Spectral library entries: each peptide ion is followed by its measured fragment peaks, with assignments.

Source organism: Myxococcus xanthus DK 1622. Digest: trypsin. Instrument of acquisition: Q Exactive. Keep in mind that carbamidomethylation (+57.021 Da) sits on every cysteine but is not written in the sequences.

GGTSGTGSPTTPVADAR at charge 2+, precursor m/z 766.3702
mz[159.076]=5 = internal GT
mz[171.076]=7
mz[175.119]=10 = y1
mz[198.086]=5 = b3-H2O
mz[246.156]=42 = y2
mz[275.415]=5
mz[276.167]=31
mz[285.117]=6 = b4-H2O
mz[303.127]=5 = b4
mz[443.188]=5 = b6-H2O
mz[464.246]=9 = y9^2+
mz[569.230]=9
mz[587.241]=19 = b8-H2O
mz[628.343]=39 = y6
mz[729.383]=7 = y7
mz[748.354]=8
mz[927.491]=100 = y9
mz[1014.517]=24 = y10
mz[1071.540]=36 = y11
mz[1172.570]=7 = y12
mz[1229.600]=7 = y13
Posterior probability: 99%

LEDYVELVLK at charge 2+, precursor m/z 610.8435
mz[86.097]=100 = imm L/I
mz[102.056]=10 = imm E
mz[110.072]=4
mz[120.081]=10
mz[129.103]=8 = y1-H2O
mz[130.086]=4 = y1-NH3
mz[136.076]=10 = imm Y
mz[147.113]=9 = y1
mz[175.119]=5
mz[185.165]=2 = internal LV-CO
mz[197.128]=4
mz[201.124]=2 = internal VE-CO
mz[213.160]=2 = internal LV
mz[215.139]=60 = a2
mz[229.118]=5 = internal VE
mz[243.134]=30 = b2
mz[245.078]=3 = internal ED
mz[251.102]=5 = internal DY-CO
mz[260.197]=10 = y2
mz[279.098]=5 = internal DY
mz[342.202]=8 = internal VEL
mz[358.161]=13 = b3
mz[359.265]=9 = y3
mz[378.166]=6 = internal DYV
mz[392.181]=3 = internal YVE
mz[441.270]=3 = internal VELV
mz[472.351]=6 = y4
mz[489.198]=3
mz[505.267]=3 = internal YVEL
mz[507.209]=11 = internal EDYV
mz[592.305]=3
mz[601.393]=11 = y5
mz[604.337]=3
mz[620.292]=12 = b5
mz[700.461]=11 = y6
mz[719.361]=6
mz[749.337]=3 = b6
mz[863.524]=9 = y7
mz[978.551]=25 = y8
mz[1107.597]=8 = y9
Posterior probability: 99%